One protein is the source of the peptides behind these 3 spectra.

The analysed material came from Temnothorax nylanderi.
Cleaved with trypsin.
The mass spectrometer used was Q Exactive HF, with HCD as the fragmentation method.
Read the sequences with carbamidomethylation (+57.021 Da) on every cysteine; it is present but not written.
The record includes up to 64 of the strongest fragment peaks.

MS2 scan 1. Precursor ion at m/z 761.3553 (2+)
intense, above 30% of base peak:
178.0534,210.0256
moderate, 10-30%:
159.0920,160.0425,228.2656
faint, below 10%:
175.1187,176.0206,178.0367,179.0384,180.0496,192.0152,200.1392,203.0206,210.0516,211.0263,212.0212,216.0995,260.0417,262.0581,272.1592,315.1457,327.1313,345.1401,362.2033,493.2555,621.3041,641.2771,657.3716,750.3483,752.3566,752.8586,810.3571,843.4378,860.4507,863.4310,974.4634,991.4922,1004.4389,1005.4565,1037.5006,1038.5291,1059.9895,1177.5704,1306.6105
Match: QSEWQLEQMSQK [0.99]
Fragment assignments:
ion	m/z
Imm-W	159.09
y7	863.43
b2	216.10
y6	750.35
y8-NH3	974.46
y3	362.20
precursor-H2O 2+ isotope	752.86
y8	991.49
y9	1177.57
b3-H2O	327.13
y10	1306.61
y5	621.30
precursor-H2O 2+	752.36
b5-H2O	641.28
b3	345.14

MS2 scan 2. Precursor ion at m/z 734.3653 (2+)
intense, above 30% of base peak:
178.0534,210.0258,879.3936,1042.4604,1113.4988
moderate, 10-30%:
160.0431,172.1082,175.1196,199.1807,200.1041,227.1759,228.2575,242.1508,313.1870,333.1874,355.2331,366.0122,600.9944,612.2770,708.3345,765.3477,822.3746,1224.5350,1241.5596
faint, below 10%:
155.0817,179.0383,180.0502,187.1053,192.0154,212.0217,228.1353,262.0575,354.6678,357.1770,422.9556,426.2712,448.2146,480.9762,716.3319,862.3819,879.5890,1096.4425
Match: ILQAYGGGPYDASR [0.99]
Fragment assignments:
ion	m/z
y9	879.39
y10	1042.46
y11	1113.50
y8	822.37
a2	199.18
y3	333.19
y12	1241.56
b3	355.23
int(LQ)	242.15
b2	227.18
y12-H2O 2+	612.28
y6	708.33
int(QA-CO)	172.11
y12-NH3	1224.54
int(LQA)	313.19
y1	175.12
y7	765.35
int(QA)	200.10
y4	448.21
y9-NH3	862.38
int(GP)	155.08
b4	426.27

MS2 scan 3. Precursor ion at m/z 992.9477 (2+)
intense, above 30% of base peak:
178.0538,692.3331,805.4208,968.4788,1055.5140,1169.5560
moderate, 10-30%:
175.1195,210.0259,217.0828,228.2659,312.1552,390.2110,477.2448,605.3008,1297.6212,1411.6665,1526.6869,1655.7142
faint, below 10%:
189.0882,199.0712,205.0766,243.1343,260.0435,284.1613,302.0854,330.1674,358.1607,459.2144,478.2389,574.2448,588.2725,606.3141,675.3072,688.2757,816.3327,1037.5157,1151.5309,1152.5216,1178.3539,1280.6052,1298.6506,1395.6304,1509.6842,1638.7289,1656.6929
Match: DTLEDNQNSYISQSSQR [0.99]
Fragment assignments:
ion	m/z
y6	692.33
y7	805.42
y9	1055.51
y10	1169.56
y8	968.48
y4	477.24
y13	1526.69
b3-H2O	312.16
y11	1297.62
y12	1411.67
y5	605.30
b2	217.08
y3	390.21
y1	175.12
y14	1655.71
int(LE)	243.13
y13-NH3	1509.68
b3	330.17
y11-NH3	1280.61
int(LED)	358.16
b4	459.21
y10-NH3	1152.52
b2-H2O	199.07
y9-H2O	1037.52
y5-NH3	588.27
y14-NH3	1638.73
b5	574.24
y10-H2O	1151.53
b7	816.33
a2	189.09
y6-NH3	675.31
b6	688.28

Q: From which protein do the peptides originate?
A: Uncharacterized protein LOC112460921 isoform X1 (LOC112460921, A0A6J1QGY0, Temnothorax curvispinosus).

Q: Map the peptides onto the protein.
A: QSEWQLEQMSQK (1110-1121), DTLEDNQNSYISQSSQR (1295-1311), ILQAYGGGPYDASR (1380-1393).

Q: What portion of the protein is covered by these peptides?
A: They account for 43 of the protein's 1490 residues (3%).